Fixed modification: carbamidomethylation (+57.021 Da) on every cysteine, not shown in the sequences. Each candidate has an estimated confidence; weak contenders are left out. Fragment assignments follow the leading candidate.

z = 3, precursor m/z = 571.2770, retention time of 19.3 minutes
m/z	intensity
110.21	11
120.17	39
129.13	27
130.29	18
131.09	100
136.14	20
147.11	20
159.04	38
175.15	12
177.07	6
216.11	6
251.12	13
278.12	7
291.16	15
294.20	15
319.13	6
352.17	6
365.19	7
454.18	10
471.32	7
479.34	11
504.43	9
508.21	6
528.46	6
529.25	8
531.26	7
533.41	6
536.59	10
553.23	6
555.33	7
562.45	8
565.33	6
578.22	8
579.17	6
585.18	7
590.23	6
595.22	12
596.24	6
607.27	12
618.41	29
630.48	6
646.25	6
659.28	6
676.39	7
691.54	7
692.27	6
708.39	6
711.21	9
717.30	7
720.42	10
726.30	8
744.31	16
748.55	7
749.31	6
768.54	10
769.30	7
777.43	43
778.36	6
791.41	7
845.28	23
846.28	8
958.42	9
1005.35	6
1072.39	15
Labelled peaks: 147.11 = y1, 294.20 = y2, 365.19 = y3, 479.34 = y4, 607.27 = y5, 744.31 = y6, 845.28 = y7, 958.42 = y8, 1072.39 = y9, 618.41 = y10++, 720.42 = y12++, 777.43 = y14++, 159.04 = b2, 216.11 = b3, 553.23 = b11++, 129.13 = y1-H2O, 590.23 = y5-NH3, 726.30 = y6-H2O, 768.54 = y14-H2O++, 131.09 = a2, 536.59 = y9++ or y15-H2O+++, 110.21 = immonium H, 120.17 = immonium F, 136.14 = immonium Y, 846.28 = y7 13C
Possible peptides:
1. SAGGGFYNLTHQNAFK [0.99]
PTMs: none; Mass error: -1.3 ppm; Organism: Drosophila melanogaster; Neutral mass: 1710.809 Da; Order not fixed by the main ion series: S1-A2, G5-F6

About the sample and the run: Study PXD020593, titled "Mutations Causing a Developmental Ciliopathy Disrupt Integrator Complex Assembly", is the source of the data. The study covers Drosophila melanogaster and Homo sapiens. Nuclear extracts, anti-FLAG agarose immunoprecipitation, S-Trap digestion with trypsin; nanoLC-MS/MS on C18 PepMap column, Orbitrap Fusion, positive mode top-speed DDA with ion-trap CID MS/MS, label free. Cleavage enzyme: trypsin. The experiment used Orbitrap Fusion as its mass spectrometer. Expect fragment mass errors of up to 0.5 m/z.